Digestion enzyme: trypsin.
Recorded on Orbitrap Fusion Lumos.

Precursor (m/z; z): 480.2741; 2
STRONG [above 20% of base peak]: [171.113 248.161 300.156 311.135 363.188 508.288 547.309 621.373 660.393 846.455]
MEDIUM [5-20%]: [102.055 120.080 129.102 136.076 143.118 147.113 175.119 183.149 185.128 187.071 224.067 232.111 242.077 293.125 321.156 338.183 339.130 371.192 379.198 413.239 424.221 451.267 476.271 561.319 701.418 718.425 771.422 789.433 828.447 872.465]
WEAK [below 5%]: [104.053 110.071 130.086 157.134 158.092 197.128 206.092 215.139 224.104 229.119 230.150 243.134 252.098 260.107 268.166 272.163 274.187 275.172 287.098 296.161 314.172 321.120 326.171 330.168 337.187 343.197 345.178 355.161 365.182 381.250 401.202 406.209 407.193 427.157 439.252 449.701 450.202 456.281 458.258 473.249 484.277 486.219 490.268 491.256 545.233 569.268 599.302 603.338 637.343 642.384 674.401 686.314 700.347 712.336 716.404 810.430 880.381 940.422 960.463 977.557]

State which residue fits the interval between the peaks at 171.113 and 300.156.
That is a gap of 129.043, so it matches glutamate (E) (residue mass 129.043).

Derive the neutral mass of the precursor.
The expression (m/z − 1.00728) × 2 evaluates to 958.534 Da.

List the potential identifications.
- IGELALDTK (confident, 99%)

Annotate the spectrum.
y8 (846.455) | y2 (248.161) | y5 (547.309) | b3 (300.156) | y6 (660.393) | b2 (171.113) | y3 (363.188) | y7 (789.433) | y4 (476.271) | int GELA (371.192) | y1-H2O (129.102) | y1 (147.113) | y8-H2O (828.447) | int LA (185.128) | a2 (143.118) | E immonium (102.055) | int GE (187.071) | b4 (413.239) | y7-H2O (771.422) | int ELA (314.172) | y2-H2O (230.150) | int EL-CO (215.139) | a3 (272.163) | int EL (243.134) | b5 (484.277) | y1-NH3 (130.086) | y3-H2O (345.178) | int ALDT (401.202) | int LA-CO (157.134) | int LD (229.119) | a5 (456.281) | int ELA-H2O (296.161) | y4-H2O (458.258) | int LDT (330.168) | y6-H2O (642.384)